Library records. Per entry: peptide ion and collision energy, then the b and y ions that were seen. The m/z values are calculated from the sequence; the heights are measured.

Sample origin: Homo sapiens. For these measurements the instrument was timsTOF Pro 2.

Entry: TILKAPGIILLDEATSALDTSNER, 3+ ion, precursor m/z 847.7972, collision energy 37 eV
304.162 = 50 y2
328.223 = 24 b3
418.204 = 43 y3
454.302 = 46 b9++
456.318 = 46 b4
505.237 = 45 y4
510.844 = 42 b10++
527.355 = 9 b5
567.386 = 39 b11++
606.284 = 39 y5
624.900 = 52 b12++
647.299 = 28 y12++
681.429 = 36 b7
689.421 = 20 b13++
721.311 = 100 y6
724.940 = 18 b14++
775.464 = 37 b15++
794.513 = 36 b8
834.395 = 87 y7
905.432 = 82 y8
907.598 = 33 b9
911.040 = 37 b18++
992.464 = 39 y9
1008.018 = 26 y19++
1019.078 = 34 b20++
1020.682 = 37 b10
1093.512 = 74 y10
1107.584 = 32 y21++
1133.766 = 24 b11
1164.549 = 9 y11
1248.793 = 9 b12
1293.592 = 9 y12
1408.619 = 9 y13
1549.920 = 18 b15

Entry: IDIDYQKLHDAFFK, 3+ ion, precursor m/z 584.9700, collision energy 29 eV
229.118 = 18 b2
294.181 = 67 y2
314.160 = 61 y5++
441.250 = 98 y3
457.229 = 38 b4
512.287 = 62 y4
567.309 = 61 y9++
621.312 = 44 b10++
627.314 = 62 y5
648.840 = 56 y10++
706.354 = 70 y11++
762.896 = 61 y12++
764.373 = 53 y6
820.409 = 100 y13++
877.457 = 74 y7
1005.552 = 67 y8
1133.610 = 32 y9
1296.674 = 33 y10
1411.700 = 17 y11

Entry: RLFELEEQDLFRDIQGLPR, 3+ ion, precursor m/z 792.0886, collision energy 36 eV
272.172 = 23 y2
442.277 = 24 y4
459.240 = 23 b7++
477.778 = 74 y8++
570.336 = 50 y5
607.854 = 100 y10++
659.388 = 36 b5
683.420 = 93 y6
729.397 = 37 y12++
788.430 = 15 b6
788.910 = 32 b12++
793.918 = 12 y13++
798.447 = 11 y7
846.423 = 10 b13++
902.965 = 48 b14++
914.981 = 47 y15++
966.994 = 25 b15++
979.503 = 63 y16++
995.505 = 67 b16++
1052.047 = 49 b17++
1053.037 = 10 y17++
1109.579 = 10 y18++
1160.558 = 11 b9
1420.711 = 42 b11

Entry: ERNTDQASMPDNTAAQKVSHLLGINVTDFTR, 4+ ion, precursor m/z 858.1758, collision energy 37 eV
372.667 = 68 b6++
400.194 = 8 b3
408.186 = 23 b7++
423.235 = 28 y3
451.702 = 33 b8++
483.256 = 8 y8++
501.242 = 10 b4
538.262 = 26 y4
568.309 = 7 y10++
616.269 = 46 b5
624.851 = 34 y11++
639.310 = 46 y5
680.283 = 8 b12++
693.380 = 16 y12++
730.807 = 35 b13++
736.896 = 7 y13++
738.378 = 43 y6
744.327 = 10 b6
786.431 = 17 y14++
815.364 = 27 b7
852.421 = 22 y7
902.396 = 39 b8
914.507 = 63 y16++
929.921 = 19 b17++
950.026 = 40 y17++
965.505 = 28 y8
979.455 = 27 b18++
985.545 = 17 y18++
1022.527 = 72 y9
1033.437 = 100 b9
1036.068 = 41 y19++
1093.090 = 38 y20++
1135.611 = 19 y10
1148.043 = 18 b21++
1150.603 = 18 y21++
1199.130 = 45 y22++
1204.585 = 10 b22++
1245.516 = 28 b11
1248.695 = 7 y11
1264.650 = 23 y23++
1308.166 = 40 y24++
1359.559 = 17 b12
1472.786 = 18 y13
1602.681 = 25 b15

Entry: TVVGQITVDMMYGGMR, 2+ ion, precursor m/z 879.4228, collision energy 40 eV
201.123 = 54 b2
300.192 = 35 b3
357.213 = 7 b4
363.181 = 21 y3
420.202 = 41 y4
485.272 = 36 b5
583.266 = 45 y5
598.356 = 6 b6
699.404 = 32 b7
714.306 = 13 y6
798.472 = 33 b8
845.347 = 34 y7
960.374 = 14 y8
1044.539 = 18 b10
1059.442 = 57 y9
1160.490 = 100 y10
1175.580 = 11 b11
1273.574 = 40 y11
1401.632 = 16 y12
1458.654 = 27 y13
1557.722 = 6 y14

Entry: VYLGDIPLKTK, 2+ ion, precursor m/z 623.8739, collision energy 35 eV
376.255 = 40 y3
433.245 = 36 b4
548.271 = 16 b5
586.392 = 52 y5
699.476 = 100 y6
871.525 = 42 y8
984.609 = 54 y9

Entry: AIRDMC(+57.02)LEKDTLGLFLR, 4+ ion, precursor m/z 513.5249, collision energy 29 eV
288.203 = 15 y2
341.230 = 12 b3
374.167 = 46 b6++
435.271 = 100 y3
456.257 = 52 b4
548.355 = 38 y4
559.278 = 47 b9++
587.297 = 27 b5
605.377 = 84 y5
616.792 = 27 b10++
667.316 = 24 b11++
723.858 = 11 b12++
747.328 = 61 b6
989.454 = 99 b8
1232.576 = 52 b10

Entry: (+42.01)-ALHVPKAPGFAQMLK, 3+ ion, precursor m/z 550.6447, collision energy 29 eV
260.197 = 6 y2
364.198 = 100 b3
369.204 = 44 y6++
391.237 = 27 y3
428.756 = 35 b8++
446.241 = 66 y8++
457.266 = 29 b9++
463.266 = 49 b4
519.296 = 20 y4
530.801 = 43 b10++
545.807 = 63 y10++
560.319 = 6 b5
566.319 = 15 b11++
590.333 = 41 y5
594.334 = 46 y11++
630.348 = 14 b12++
737.401 = 29 y6
759.451 = 16 b7
794.423 = 46 y7
891.476 = 37 y8
962.513 = 6 y9
1187.661 = 26 y11
1259.690 = 20 b12

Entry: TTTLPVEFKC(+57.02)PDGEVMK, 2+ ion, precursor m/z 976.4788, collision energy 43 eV
278.153 = 55 y2
304.150 = 50 b3
377.222 = 73 y3
417.234 = 100 b4
563.286 = 100 y5
742.398 = 25 b7
775.365 = 25 y7
935.396 = 100 y8
1063.491 = 59 y9
1389.672 = 57 b12
1535.723 = 25 y13

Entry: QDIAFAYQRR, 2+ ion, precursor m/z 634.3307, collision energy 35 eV
244.093 = 16 b2
357.177 = 100 b3
428.214 = 32 b4
693.379 = 51 y5
809.383 = 37 b7
840.448 = 53 y6
1024.569 = 68 y8
1093.542 = 64 b9
1139.596 = 32 y9

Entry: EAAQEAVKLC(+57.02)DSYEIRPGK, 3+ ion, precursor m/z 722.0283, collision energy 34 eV
201.087 = 37 b2
272.124 = 25 b3
301.187 = 50 y3
400.183 = 44 b4
457.288 = 83 y4
475.259 = 77 y8++
529.225 = 19 b5
532.772 = 50 y9++
570.372 = 45 y5
600.262 = 63 b6
612.788 = 23 y10++
669.330 = 62 y11++
699.331 = 26 b7
699.415 = 100 y6
733.377 = 48 y12++
782.911 = 50 y13++
818.430 = 54 y14++
862.478 = 52 y7
882.951 = 42 y15++
932.449 = 38 b16++
946.980 = 59 y16++
949.510 = 61 y8
982.499 = 60 y17++
1009.486 = 68 b18++
1018.018 = 50 y18++
1064.537 = 23 y9
1100.541 = 20 b10
1215.567 = 9 b11
1224.568 = 33 y10
1302.599 = 9 b12
1337.652 = 46 y11
1465.747 = 26 y12

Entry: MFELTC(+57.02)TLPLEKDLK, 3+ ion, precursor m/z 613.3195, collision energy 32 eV
260.197 = 20 y2
279.116 = 27 b2
408.159 = 79 b3
478.295 = 20 y8++
503.319 = 73 y4
521.243 = 100 b4
608.834 = 39 y10++
622.291 = 35 b5
632.361 = 36 y5
659.358 = 37 y11++
715.900 = 28 y12++
780.421 = 13 y13++
842.498 = 55 y7
853.955 = 44 y14++
955.582 = 56 y8
1056.630 = 63 y9
1216.661 = 15 y10
1317.708 = 61 y11

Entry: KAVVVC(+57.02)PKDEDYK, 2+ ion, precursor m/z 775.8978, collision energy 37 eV
299.208 = 100 b3
310.176 = 65 y2
398.276 = 32 b4
425.203 = 15 y3
497.345 = 15 b5
554.246 = 16 y4
657.375 = 66 b6
669.273 = 51 y5
894.420 = 76 y7
997.550 = 79 b9
1054.451 = 59 y8
1126.593 = 41 b10
1153.519 = 32 y9
1241.620 = 18 b11
1252.588 = 35 y10
1351.656 = 43 y11
1404.683 = 19 b12

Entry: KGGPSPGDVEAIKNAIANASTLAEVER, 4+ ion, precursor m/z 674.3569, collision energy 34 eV
348.669 = 74 b8++
403.230 = 35 y3
409.224 = 17 y7++
427.230 = 33 b5
452.740 = 76 y8++
498.243 = 65 b11++
532.273 = 73 y4
603.310 = 62 y5
675.854 = 36 b14++
716.394 = 15 y6
767.915 = 100 b16++
795.400 = 33 b9
817.441 = 73 y7
860.455 = 59 b18++